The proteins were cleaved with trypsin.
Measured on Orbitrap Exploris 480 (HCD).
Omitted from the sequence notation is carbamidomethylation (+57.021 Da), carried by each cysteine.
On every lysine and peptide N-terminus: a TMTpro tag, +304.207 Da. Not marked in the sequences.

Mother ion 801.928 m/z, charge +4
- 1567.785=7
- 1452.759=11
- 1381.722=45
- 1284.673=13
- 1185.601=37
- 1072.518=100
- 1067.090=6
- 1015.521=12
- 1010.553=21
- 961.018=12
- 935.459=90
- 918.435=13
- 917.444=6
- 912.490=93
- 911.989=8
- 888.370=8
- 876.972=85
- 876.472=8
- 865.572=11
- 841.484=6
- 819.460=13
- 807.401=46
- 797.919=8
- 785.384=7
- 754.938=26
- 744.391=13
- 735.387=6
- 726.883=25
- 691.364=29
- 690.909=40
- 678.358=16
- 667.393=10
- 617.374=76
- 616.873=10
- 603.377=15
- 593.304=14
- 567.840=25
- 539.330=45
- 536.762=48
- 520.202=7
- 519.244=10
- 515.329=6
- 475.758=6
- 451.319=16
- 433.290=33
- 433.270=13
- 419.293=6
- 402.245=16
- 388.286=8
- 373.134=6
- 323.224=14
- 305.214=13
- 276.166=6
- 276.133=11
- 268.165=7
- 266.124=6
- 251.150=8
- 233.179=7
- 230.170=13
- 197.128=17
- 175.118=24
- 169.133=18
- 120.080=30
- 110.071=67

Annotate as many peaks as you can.
175.118: y1 +R | 402.245: y4 +GGL | 515.329: y5 +I | 678.358: y6 +M[+31.9898] | 807.401: y7 +E | 935.459: y8 +Q | 1072.518: y9 +H | 536.762: y9²⁺ | 1185.601: y10 +I | 593.304: y10²⁺ | 1284.673: y11 +V | 1381.722: y12 +P | 691.364: y12²⁺ | 1452.759: y13 +A | 726.883: y13²⁺ | 1567.785: y14 +D | 433.270: b1 +Q | 865.572: b2 +K | 433.290: b2²⁺ | 539.330: b4²⁺ +PD | 567.840: b5²⁺ +G | 617.374: b6²⁺ +V | 690.909: b7²⁺ +F | 754.938: b8²⁺ +Q | 819.460: b9²⁺ +E | 876.972: b10²⁺ +D | 912.490: b11²⁺ +A | 961.018: b12²⁺ +P | 1010.553: b13²⁺ +V | 1067.090: b14²⁺ +I | 917.444: y8-H2O | 918.435: y8-NH3 | 169.133: PV-CO internal | 197.128: PV internal | 251.150: IH internal | 266.124: HQ internal | 268.165: APV internal | 276.133: FQ internal | 373.134: QED internal | 520.202: FQED internal | 110.071: immonium H | 120.080: immonium F | 305.214: intact tag

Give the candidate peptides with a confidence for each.
QKPDGVFQEDAPVIHQEM[+31.9898]IGGLR - probable, 90%

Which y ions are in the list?
y1, y4, y5, y6, y7, y8, y9, y10, y11, y12, y13 and y14.

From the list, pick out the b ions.
b1, b2, b4, b5, b6, b7, b8, b9, b10, b11, b12, b13 and b14.